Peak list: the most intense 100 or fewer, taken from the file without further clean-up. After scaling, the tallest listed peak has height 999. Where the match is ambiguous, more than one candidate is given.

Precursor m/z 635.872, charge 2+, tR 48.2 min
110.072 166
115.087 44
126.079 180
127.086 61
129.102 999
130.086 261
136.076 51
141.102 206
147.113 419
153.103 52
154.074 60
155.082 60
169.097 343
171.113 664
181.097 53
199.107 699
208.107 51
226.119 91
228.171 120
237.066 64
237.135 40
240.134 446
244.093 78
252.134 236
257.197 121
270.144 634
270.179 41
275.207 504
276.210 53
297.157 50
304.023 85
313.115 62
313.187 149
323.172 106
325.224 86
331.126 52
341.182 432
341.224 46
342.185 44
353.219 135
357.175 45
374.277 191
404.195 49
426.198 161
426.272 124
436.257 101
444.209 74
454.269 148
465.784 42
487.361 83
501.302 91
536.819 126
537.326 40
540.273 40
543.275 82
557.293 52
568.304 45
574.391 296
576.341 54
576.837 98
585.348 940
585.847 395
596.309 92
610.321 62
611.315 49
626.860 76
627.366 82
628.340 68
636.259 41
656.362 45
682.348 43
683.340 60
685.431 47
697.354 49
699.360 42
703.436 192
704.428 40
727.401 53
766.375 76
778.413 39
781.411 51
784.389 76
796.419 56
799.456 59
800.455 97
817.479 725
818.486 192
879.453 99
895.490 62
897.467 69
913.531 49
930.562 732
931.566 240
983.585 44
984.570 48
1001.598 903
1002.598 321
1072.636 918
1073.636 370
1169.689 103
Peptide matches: {"TPAALNESLVKK": "almost certain"}
Mods: none | Formula: C56H99N15O18 | Theoretical neutral mass: 1269.7293 Da | Intensity explained: 86% | Backbone bonds with an ion: 11 of 11 | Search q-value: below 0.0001 | Precursor neutral mass: 1269.729 Da
Peak assignments:
y1-18: 129.10
y1-17: 130.09
int(PA-28): 141.10
y1: 147.11
int(PA): 169.10
a2: 171.11
b2-18: 181.10
b2: 199.11
int(VK): 228.17
int(PAA): 240.13
int(NE): 244.09
b3-18: 252.13
y2-18: 257.20
b3: 270.14
y2: 275.21
y2+i: 276.21
int(NES-18): 313.12
a4: 313.19
b4-18: 323.17
int(NES): 331.13
b4: 341.18
b4+i: 342.19
int(PAAL): 353.22
int(LNE): 357.18
y3: 374.28
a5: 426.27
b5-18: 436.26
int(LNES): 444.21
b5: 454.27
y8^2: 465.78
y4: 487.36
y9^2: 501.30
y10^2: 536.82
y10^2+i: 537.33
b6: 568.30
y5: 574.39
y11-18^2: 576.34
y11-17^2: 576.84
y11^2: 585.35
y11^2+i: 585.85
parent-18^2: 626.86
parent-18^2+i: 627.37
b7: 697.35
y6: 703.44
b8-18: 766.38
b8: 784.39
y7-17: 800.46
y7: 817.48
y7+i: 818.49
b9-18: 879.45
b9: 897.47
y8-17: 913.53
y8: 930.56
y8+i: 931.57
y9-18: 983.59
y9-17: 984.57
y9: 1001.60
y9+i: 1002.60
y10: 1072.64
y10+i: 1073.64
y11: 1169.69

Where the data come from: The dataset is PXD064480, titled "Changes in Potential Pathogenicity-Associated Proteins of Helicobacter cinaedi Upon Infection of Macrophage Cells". Species: Helicobacter cinaedi CCUG 18818 = ATCC BAA-847. Conditions of this sample: strain: ATCC BAA-847. enzyme=trypsin. Mass spectrometer used: Q Exactive HF.